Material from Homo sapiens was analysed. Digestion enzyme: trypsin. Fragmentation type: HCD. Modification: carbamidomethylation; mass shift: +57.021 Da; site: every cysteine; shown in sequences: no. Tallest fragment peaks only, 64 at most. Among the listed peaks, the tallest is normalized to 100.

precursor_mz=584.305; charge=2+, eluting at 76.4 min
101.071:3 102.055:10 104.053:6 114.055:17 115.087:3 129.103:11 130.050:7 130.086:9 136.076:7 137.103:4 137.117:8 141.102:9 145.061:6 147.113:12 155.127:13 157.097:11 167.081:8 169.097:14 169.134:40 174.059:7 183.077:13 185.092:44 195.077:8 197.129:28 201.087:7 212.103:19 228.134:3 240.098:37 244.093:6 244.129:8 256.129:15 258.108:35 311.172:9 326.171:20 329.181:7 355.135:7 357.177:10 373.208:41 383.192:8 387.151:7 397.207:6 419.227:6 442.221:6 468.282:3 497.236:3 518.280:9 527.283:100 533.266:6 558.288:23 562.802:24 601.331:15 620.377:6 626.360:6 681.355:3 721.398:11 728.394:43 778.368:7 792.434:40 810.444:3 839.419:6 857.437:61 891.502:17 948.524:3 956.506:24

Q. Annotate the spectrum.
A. 147.113 y1 +K; 373.208 y3 +PE; 558.288 y5 +GQ; 728.394 y7 +GI; 857.437 y8 +E; 956.506 y9 +V; 527.283 y10^2+ +P; 212.103 b2 +(+43.01)-AP; 311.172 b3 +V; 497.236 b5 +EG; 129.103 y1-H2O; 130.086 y1-NH3; 839.419 y8-H2O; 518.280 y10-H2O^2+; 778.368 b8-NH3; 228.134 internal GIG; 326.171 internal PVE; 357.177 internal EGIG; 383.192 internal PVEG; 101.071 imm(Q); 102.055 imm(E)

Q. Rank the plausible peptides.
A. (+43.01)-APVEGIGQPEK, 99%

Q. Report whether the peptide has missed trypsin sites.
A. None present.